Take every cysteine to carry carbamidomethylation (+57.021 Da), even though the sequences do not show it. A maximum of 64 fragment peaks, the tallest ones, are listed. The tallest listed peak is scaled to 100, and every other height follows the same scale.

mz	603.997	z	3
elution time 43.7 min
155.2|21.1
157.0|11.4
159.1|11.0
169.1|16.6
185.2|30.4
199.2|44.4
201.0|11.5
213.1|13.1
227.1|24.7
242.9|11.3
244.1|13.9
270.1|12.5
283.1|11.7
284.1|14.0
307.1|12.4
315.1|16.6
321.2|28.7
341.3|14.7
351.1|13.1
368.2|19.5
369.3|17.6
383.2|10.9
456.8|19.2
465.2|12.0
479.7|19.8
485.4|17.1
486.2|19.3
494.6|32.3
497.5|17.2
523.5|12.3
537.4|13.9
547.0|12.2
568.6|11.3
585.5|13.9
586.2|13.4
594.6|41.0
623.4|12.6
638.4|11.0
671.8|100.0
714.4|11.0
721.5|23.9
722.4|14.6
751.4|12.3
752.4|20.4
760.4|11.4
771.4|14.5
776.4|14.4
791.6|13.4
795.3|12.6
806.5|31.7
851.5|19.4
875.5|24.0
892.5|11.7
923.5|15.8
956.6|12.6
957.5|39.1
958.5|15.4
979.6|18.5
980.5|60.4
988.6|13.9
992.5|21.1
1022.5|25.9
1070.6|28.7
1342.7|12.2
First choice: LVGVVPGPVGEPADSDK(+8)R(+10)
Match confidence: 0.99
Not ruled out: none
PTMs: a heavy SILAC label on K17 and a heavy SILAC label on R18
Molecular formula: C66[13C]12H130N16[15N]6O26
Theoretical neutral mass: 1808.9751 Da
Intensity explained: 31%
Backbone bonds with an ion: 12 of 17
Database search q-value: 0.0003
Organism: Homo sapiens
Observed mass: 1808.969 Da
Residues the ladder does not order: L1-V2, P8-V9, P12-A13, D14-D16
Annotation:
| m/z | ion |
|---|---|
| 671.8 | y13^2 |
| 594.6 | y11^2 |
| 806.5 | y7 |
| 185.2 | y1 |
| 321.2 | y2 |
| 875.5 | b10 |
| 721.5 | y14^2 |
| 992.5 | y9 |
| 341.3 | a4 |
| 537.4 | a6 or y10-H2O^2 |
| 213.1 | b2 |
| 623.4 | y12^2 |
| 270.1 | b3 |
| 1342.7 | y13 |
| 638.4 | y5 |

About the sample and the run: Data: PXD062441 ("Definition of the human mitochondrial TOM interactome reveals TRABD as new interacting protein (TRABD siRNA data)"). Derived from Homo sapiens. The sample: strain: HEK293 Flp-In T-REx; material: whole cell lysate; medium: SILAC DMEM high glucose with 10% dialyzed FBS; time: 72 h after siRNA transfection; silac mix: TRABD siRNA versus non-targeting siRNA. Digestion: trypsin. MS2 spectra: HCD, acquired on Orbitrap Ascend. The fragment scans are low resolution (about ±0.5 m/z).